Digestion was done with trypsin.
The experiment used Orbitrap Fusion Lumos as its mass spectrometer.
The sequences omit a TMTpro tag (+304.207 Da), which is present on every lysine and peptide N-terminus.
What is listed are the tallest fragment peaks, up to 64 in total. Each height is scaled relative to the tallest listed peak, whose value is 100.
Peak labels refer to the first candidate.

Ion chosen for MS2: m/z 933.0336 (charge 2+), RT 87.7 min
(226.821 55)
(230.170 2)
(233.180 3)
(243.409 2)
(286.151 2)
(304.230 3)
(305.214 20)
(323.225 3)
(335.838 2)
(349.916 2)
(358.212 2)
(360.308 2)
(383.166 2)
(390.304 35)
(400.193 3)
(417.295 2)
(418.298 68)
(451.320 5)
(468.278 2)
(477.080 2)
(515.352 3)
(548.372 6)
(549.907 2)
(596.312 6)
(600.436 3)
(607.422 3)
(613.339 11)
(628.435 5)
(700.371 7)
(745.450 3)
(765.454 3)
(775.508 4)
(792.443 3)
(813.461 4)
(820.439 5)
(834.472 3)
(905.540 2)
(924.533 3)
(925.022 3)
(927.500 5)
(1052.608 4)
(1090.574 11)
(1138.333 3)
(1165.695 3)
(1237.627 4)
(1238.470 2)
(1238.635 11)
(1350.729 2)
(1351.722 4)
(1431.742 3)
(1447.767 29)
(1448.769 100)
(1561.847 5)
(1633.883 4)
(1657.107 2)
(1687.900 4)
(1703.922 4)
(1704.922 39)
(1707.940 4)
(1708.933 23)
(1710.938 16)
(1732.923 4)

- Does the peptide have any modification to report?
  No.

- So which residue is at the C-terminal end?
  R, arginine.

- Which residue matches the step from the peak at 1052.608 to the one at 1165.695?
  The step is 113.087; leucine or isoleucine (L/I) has residue mass 113.084 and matches it.

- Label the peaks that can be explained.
  613.339 = y5, 700.371 = y6, 813.461 = y7, 927.500 = y8, 1090.574 = y9, 1237.627 = y10, 1350.729 = y11, 1447.767 = y12, 418.298 = b1, 515.352 = b2, 628.435 = b3, 775.508 = b4, 1052.608 = b6, 1165.695 = b7, 286.151 = y2-NH3, 400.193 = y3-NH3, 596.312 = y5-NH3, 390.304 = a1, 600.436 = a3, 924.533 = precursor-NH3^2, 358.212 = int. PLF, 305.214 = intact tag

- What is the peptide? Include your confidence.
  {"LPLFYNLSPVNQR": "99%"}

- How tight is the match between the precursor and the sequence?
  The theoretical m/z is 933.0339, which gives an error of -0.3 ppm.

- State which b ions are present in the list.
  b1, b2, b3, b4, b6 and b7.

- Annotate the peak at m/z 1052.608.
  m/z 1052.608 = b6; the first 6 residues (LPLFYN), charge 1+.